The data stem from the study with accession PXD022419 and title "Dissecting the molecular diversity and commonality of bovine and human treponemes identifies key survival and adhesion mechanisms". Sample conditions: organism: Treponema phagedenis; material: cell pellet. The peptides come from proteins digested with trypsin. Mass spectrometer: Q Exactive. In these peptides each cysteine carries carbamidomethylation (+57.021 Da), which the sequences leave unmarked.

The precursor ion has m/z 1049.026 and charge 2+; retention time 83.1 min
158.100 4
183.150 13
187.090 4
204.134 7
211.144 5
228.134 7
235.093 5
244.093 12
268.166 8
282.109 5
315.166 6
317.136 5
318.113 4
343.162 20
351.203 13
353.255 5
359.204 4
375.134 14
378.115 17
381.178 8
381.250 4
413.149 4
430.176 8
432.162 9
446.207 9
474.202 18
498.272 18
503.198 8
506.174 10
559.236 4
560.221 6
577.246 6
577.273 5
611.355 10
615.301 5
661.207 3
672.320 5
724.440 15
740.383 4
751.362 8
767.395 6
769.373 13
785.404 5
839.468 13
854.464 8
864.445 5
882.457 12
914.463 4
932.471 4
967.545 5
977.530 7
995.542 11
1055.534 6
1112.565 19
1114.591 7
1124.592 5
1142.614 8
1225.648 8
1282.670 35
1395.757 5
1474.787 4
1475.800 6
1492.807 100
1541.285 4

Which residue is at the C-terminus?
Lysine (K).

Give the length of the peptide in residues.
It contains 20 residues.

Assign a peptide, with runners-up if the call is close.
MMDAGVPIGLGTDDLLFFGK (confidence 99%)

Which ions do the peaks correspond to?
y2	204.13
y3	351.20
y4	498.27
y5	611.36
y6	724.44
y7	839.47
y9	1055.53
y10	1112.57
y11	1225.65
y12	1282.67
y13	1395.76
y14	1492.81
b3	378.12
b5	506.17
y14-H2O	1474.79
a2	235.09
PI-CO internal	183.15
PI internal	211.14
AGV internal	228.13
DAG internal	244.09
PIG internal	268.17
MDA internal	318.11
DAGV internal	343.16
MDAG internal	375.13
PIGL internal	381.25
y14-H2O iso1	1475.80

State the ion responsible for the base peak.
m/z 1492.807, ion y14, the last 14 residues (PIGLGTDDLLFFGK), charge 1+.

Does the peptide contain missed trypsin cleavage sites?
No missed sites.